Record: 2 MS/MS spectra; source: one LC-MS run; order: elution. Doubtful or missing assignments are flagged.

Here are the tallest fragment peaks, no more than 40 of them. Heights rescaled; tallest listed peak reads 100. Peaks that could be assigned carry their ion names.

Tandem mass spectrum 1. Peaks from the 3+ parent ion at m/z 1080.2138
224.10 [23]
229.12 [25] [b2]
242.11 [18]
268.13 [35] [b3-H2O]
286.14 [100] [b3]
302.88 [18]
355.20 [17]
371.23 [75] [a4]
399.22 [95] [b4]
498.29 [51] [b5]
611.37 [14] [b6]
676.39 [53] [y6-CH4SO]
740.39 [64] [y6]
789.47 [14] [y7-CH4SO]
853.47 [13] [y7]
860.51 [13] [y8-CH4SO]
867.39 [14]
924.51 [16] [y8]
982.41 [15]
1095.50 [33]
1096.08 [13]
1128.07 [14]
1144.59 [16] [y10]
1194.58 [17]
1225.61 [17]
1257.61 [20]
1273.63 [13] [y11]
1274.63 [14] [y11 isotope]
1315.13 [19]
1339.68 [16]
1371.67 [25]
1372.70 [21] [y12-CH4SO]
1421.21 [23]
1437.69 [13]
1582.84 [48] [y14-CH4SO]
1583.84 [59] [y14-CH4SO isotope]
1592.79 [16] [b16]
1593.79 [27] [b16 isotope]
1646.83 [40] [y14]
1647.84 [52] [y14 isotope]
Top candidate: (+26)-TTGIVLDSGDGVTHNVPIYEGYALPHAIM(ox)R
Confidence: very low, 35%

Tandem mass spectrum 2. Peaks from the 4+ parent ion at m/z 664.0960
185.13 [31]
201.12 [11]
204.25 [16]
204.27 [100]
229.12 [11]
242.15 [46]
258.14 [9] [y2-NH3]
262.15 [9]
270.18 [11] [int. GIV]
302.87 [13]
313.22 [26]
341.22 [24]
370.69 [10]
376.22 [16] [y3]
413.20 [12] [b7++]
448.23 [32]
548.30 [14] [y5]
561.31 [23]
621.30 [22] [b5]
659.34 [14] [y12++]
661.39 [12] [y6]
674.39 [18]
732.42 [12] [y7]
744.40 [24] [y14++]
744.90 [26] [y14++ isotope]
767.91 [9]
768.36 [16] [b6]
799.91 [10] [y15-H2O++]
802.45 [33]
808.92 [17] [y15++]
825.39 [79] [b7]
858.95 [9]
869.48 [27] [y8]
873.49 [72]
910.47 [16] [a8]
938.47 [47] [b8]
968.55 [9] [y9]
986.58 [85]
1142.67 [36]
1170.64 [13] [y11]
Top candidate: (ac)-VIHDNFGIVEGLM(ox)TTVHAITATQK
Confidence: fairly high, 85%
Calculated mass: 2652.3581 Da
Precursor mass error: -1.2 ppm
Order not shown by the fragments: V1-N5, G11-L12, T20-A21, T22-K24

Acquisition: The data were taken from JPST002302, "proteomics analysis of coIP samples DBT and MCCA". The sample derives from Mus musculus. Co-immunoprecipitation proteomics from mouse hearts to examine interaction partners of BCKDH complex component DBT and of MCCA in wild type versus mitolnc-deficient mice. Specific antibody pull-downs are compared with IgG control pull-downs, with three biological replicates per group, each analysed as several runs. Sample conditions: treatment: anti-MCCA antibody pull-down. Digestion was done with trypsin. MS2 spectra: HCD, acquired on Q Exactive.